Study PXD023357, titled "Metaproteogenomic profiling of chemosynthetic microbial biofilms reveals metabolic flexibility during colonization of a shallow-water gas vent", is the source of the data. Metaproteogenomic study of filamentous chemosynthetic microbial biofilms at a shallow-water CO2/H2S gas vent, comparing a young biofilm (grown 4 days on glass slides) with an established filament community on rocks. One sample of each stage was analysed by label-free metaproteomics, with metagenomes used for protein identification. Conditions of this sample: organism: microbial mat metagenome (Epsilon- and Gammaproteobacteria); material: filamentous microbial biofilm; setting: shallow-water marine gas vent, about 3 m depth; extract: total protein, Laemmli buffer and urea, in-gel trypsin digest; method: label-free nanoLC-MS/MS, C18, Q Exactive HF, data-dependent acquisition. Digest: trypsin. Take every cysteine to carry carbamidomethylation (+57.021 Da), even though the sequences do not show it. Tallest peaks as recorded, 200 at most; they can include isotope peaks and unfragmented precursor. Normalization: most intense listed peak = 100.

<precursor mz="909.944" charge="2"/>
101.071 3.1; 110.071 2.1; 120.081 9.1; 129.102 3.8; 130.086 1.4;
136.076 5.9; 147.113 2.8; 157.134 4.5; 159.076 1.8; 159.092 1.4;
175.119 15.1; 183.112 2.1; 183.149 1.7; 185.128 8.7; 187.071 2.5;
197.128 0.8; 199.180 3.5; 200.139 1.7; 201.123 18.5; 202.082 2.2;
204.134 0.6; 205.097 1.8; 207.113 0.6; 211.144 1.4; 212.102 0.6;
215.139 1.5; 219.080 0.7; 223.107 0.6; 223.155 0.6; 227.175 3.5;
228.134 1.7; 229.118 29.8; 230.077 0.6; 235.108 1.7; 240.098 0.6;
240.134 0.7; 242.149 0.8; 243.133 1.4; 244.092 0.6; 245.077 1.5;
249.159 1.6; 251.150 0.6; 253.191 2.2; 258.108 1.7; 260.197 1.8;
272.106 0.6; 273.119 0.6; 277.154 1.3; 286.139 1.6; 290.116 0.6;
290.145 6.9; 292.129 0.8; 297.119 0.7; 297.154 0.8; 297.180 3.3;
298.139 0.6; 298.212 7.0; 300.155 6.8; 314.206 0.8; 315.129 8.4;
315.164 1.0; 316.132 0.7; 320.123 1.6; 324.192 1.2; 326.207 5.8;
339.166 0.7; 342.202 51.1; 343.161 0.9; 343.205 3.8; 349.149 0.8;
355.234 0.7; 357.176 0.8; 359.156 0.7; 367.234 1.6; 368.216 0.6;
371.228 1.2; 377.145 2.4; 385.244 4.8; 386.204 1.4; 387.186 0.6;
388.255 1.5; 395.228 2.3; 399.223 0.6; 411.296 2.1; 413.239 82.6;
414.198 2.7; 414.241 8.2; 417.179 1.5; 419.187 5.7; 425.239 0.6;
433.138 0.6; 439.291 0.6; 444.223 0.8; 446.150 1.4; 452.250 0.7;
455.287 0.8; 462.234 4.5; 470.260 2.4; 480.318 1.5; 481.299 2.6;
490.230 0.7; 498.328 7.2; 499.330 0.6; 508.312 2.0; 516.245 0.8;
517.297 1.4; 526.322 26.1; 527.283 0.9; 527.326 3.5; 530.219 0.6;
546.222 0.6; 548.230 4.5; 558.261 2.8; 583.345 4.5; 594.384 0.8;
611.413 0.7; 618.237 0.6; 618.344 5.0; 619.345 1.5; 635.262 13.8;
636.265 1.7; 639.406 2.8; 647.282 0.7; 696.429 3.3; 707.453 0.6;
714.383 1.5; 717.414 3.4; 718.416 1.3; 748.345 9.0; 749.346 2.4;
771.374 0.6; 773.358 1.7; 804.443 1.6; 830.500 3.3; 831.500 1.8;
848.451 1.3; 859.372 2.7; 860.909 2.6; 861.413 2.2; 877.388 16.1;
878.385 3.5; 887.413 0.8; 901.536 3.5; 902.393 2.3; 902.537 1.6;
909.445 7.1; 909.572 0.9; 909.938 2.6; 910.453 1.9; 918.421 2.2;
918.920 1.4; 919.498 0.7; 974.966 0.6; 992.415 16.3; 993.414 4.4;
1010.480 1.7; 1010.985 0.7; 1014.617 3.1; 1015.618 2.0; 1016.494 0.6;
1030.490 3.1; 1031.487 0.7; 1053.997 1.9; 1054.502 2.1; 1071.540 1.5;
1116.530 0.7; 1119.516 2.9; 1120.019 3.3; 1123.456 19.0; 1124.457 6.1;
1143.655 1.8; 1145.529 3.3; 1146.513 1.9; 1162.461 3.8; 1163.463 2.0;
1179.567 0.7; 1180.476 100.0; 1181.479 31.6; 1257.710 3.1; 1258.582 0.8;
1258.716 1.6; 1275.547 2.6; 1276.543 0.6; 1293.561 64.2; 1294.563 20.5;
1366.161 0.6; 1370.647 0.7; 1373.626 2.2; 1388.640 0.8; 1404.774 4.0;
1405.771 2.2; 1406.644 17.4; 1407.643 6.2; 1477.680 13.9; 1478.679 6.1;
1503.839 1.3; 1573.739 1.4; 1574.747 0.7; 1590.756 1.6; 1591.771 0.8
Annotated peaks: y1 +R (175.119), y2 +D (290.145), y3 +E (419.187), y4 +E (548.230), y5 +S (635.262), y6 +L (748.345), y7 +E (877.388), y8 +D (992.415), y9 +M (1123.456), y10 +G (1180.476), y11 +L (1293.561), y11²⁺ (647.282), y12 +I (1406.644), y13 +A (1477.680), y14 +I (1590.756), b2 +DI (229.118), b3 +I (342.202), b4 +A (413.239), b5 +I (526.322), b6 +L (639.406), b7 +G (696.429), b10 +MDE (1071.540), y2-NH3 (273.119), y4-H2O (530.219), y5-NH3 (618.237), y7-H2O (859.372), y10-H2O (1162.461), y11-H2O (1275.547), y12-H2O (1388.640), y14-NH3 (1573.739), b3-H2O (324.192), b4-H2O (395.228), b5-H2O (508.312), a2 (201.123), a3 (314.206), a4 (385.244), a5 (498.328), a6 (611.413), prec²⁺ (909.938), int(IA-CO) (157.134), int(IA) (185.128), int(II-CO) (199.180), int(EL-CO) (215.139), int(II) (227.175), int(EL) (243.133), int(DE) (245.077), int(IIA) (298.212), int(AILG) (355.234), int(IIAI) (411.296), int(LGMD) (417.179), int(GMDE) (433.138), b3 isotope (343.205), b4 isotope (414.241), a5 isotope (499.330), b5 isotope (527.326), y5 isotope (636.265), y6 isotope (749.346), y7 isotope (878.385), y8 isotope (993.414), y9 isotope (1124.457), y10-H2O isotope (1163.463), y10 isotope (1181.479), y11-H2O isotope (1276.543), y11 isotope (1294.563), y12 isotope (1407.643), y13 isotope (1478.679), y14-NH3 isotope (1574.747), y14 isotope (1591.771)
Possible sequences:
- DIIAILGMDELSEEDR, probability 99%
Mods: none; Elemental formula: C76H127N19O30S; Theoretical neutral mass: 1817.8717 Da; Backbone bonds with an ion: 14 of 15; Observed mass: 1817.873 Da; Stretches of unproven order: D1-I2